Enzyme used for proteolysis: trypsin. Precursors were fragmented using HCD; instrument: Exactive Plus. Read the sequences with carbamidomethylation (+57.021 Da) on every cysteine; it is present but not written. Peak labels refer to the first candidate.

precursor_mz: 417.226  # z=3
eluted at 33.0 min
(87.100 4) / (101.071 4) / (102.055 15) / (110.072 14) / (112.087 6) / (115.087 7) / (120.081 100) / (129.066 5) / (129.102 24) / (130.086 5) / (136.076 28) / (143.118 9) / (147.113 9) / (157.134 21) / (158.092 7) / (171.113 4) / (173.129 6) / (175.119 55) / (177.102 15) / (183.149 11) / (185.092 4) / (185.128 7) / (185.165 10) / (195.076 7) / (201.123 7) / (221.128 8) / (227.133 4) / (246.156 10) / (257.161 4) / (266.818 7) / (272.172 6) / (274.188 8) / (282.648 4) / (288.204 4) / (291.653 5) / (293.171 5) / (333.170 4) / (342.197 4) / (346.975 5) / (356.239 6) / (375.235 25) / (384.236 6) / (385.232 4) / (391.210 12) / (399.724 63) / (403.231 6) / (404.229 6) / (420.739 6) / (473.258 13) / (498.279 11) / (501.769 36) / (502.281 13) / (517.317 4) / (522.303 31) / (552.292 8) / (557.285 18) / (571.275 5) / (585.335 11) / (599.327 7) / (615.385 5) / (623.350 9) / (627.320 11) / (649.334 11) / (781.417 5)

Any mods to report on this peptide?
Nope.

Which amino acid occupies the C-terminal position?
R = arginine.

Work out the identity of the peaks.
y1 +R (175.12), y2 +V (274.19), y3 +T (375.24), y4 +F (522.30), y5 +T (623.35), b4 (384.24), b5 +N (498.28), b6 +E (627.32), y1-NH3 (158.09), y2-NH3 (257.16), a4 (356.24), a6 (599.33), immonium E (102.06), immonium R-NH3 (112.09), immonium F (120.08)

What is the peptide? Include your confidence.
GRGINETFTVR (confident)